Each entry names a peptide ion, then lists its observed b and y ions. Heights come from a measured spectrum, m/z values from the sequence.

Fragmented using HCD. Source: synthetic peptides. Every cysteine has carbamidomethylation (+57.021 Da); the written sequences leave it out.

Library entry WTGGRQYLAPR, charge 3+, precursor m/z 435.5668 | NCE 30
175.119 8 y1+
272.172 8 y2+
288.134 2 b2+
343.209 17 y3+
456.293 10 y4+
480.772 7 y8++
509.283 78 y9++
559.807 100 y10++
619.356 5 y5+
747.415 5 y6+

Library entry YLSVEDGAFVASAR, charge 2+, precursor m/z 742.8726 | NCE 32
175.119 8 y1+
246.156 3 y2+
277.155 41 b2+
333.188 8 y3+
364.187 21 b3+
404.225 19 y4+
503.294 16 y5+
650.362 26 y6+
721.399 10 y7+
778.421 60 y8+
893.448 57 y9+
1022.490 88 y10+
1121.559 29 y11+
1208.591 100 y12+
1321.675 3 y13+

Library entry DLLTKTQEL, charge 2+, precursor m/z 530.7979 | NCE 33
132.102 34 y1+
229.118 94 b2+
261.145 6 y2+
342.202 11 b3+
389.203 6 y3+
416.742 3 y7++
443.250 3 b4+
490.251 14 y4+
618.346 46 y5+
672.393 3 b6+
719.393 100 y6+
800.451 6 b7+
832.477 69 y7+
929.494 6 b8+

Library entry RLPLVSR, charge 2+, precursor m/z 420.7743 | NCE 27
175.119 66 y1+
262.151 6 y2+
270.192 21 b2+
286.182 22 y5++
333.719 4 b6++
342.724 7 y6++
361.219 3 y3+
474.303 5 y4+
480.329 32 b4+
571.356 100 y5+
579.398 43 b5+
666.430 51 b6+
684.440 72 y6+

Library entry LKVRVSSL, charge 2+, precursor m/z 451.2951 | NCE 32
132.102 9 y1+
219.134 8 y2+
242.186 5 b2+
341.255 2 b3+
342.232 1 b6++
385.748 4 b7++
394.753 25 y7++
497.356 3 b4+
561.336 13 y5+
596.424 2 b5+
660.404 100 y6+
683.456 5 b6+
770.488 7 b7+
788.499 32 y7+

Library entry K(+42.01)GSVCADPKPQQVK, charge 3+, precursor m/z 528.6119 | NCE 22
147.113 2 y1+
228.134 3 b2+
315.166 2 b3+
412.753 100 y7++
414.235 2 b4+
585.800 3 y10++
599.351 12 y5+
635.335 4 y11++
669.827 2 b12++
678.851 11 y12++
707.361 11 y13++
760.329 41 b7+
824.499 2 y7+